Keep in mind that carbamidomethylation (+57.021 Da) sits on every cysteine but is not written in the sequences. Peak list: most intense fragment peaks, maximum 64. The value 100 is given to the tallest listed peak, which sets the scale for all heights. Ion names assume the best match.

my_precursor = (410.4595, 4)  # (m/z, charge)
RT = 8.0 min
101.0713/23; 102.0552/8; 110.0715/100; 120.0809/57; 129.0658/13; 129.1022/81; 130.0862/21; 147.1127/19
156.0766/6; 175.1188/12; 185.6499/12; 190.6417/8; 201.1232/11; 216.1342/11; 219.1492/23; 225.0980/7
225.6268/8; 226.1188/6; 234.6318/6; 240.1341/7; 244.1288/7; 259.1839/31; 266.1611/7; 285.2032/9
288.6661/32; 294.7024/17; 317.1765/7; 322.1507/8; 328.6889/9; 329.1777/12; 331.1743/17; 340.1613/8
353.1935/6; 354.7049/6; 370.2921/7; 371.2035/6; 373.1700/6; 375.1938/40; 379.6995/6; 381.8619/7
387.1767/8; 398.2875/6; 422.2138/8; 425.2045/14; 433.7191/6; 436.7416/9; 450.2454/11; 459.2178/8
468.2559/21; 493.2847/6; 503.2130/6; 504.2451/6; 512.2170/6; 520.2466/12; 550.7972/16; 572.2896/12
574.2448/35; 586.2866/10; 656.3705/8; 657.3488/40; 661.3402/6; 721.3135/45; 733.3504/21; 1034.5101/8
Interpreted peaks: 102.0552 [E immonium], 110.0715 [H immonium], 120.0809 [F immonium], 129.1022 [y1-H2O], 130.0862 [y1-NH3], 147.1127 [y1], 190.6417 [b3-H2O++], 225.6268 [y4-H2O++], 226.1188 [y4-NH3++], 234.6318 [y4++], 266.1611 [y2-H2O], 285.2032 [b2], 322.1507 [int HPS], 353.1935 [y3-H2O], 370.2921 [a3], 371.2035 [y3], 398.2875 [b3], 450.2454 [y4-H2O], 468.2559 [y4], 503.2130 [y8-H2O++], 512.2170 [y8++], 586.2866 [b9++], 733.3504 [y12-NH3++], 1034.5101 [b8]
Putative peptide: RKLFACEEHPSHK (confidence 0.99)
Modifications: only the fixed ones
Bond coverage: 7 of 12
Protein: BAG family molecular chaperone regulator 5 (BAG5, Q9UL15)
Observed mass: 1637.809 Da

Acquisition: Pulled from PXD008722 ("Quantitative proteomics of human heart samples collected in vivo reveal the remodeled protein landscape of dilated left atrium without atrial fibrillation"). Organism: Homo sapiens. Sample conditions: material: right atrium biopsy; clinical group: mitral valve regurgitation; fraction: 6. Proteins were digested with trypsin. Instrument: Q Exactive, HCD.